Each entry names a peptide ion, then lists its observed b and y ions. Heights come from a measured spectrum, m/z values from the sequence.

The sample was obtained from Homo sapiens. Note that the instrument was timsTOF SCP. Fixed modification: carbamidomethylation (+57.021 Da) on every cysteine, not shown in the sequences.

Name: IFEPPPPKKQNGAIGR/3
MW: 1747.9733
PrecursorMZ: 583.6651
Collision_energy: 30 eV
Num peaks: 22
261.160 20 b2+
390.202 45 b3+
416.262 46 y4+
422.243 49 y8++
473.283 48 y5+
486.291 27 y9++
487.255 17 b4+
517.805 33 b9++
534.817 61 y10++
583.344 57 y11++
584.308 30 b5+
587.326 100 y6+
631.870 90 y12++
680.396 93 y13++
715.385 25 y7+
744.918 30 y14++
818.452 39 y15++
843.480 23 y8+
971.574 14 y9+
1068.627 6 y10+
1165.680 43 y11+
1262.733 32 y12+

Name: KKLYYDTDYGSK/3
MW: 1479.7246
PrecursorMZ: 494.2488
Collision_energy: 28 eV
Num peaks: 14
234.145 74 y2+
257.197 59 b2+
291.166 51 y3+
370.281 50 b3+
393.169 75 y7++
406.221 52 b6++
454.230 83 y4+
514.258 46 b8++
533.345 100 b4+
569.257 87 y5+
624.301 44 b10++
670.304 59 y6+
696.408 69 b5+
785.331 44 y7+

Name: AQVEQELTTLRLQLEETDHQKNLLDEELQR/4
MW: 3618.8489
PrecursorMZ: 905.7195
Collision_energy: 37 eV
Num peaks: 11
299.171 48 b3+
416.262 45 y3+
428.214 100 b4+
556.273 91 b5+
674.347 37 y5+
685.315 47 b6+
691.886 41 b12++
761.902 10 y12++
798.399 43 b7+
869.940 82 y14++
899.447 61 b8+

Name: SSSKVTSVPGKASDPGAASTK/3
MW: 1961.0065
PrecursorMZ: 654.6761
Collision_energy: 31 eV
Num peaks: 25
373.688 47 y8++
390.198 57 b4+
406.230 20 y4+
489.267 45 b5+
516.770 61 y11++
534.288 53 y6+
545.280 41 y12++
565.314 59 b12++
590.314 40 b6+
593.807 51 y13++
631.341 65 y7+
643.341 62 y14++
666.344 52 b14++
677.346 32 b7+
686.857 41 y15++
737.381 9 y16++
746.368 28 y8+
776.415 58 b8+
778.899 35 b17++
786.915 73 y17++
833.400 47 y9+
894.479 34 y19++
904.437 100 y10+
937.995 29 y20++
1032.532 7 y11+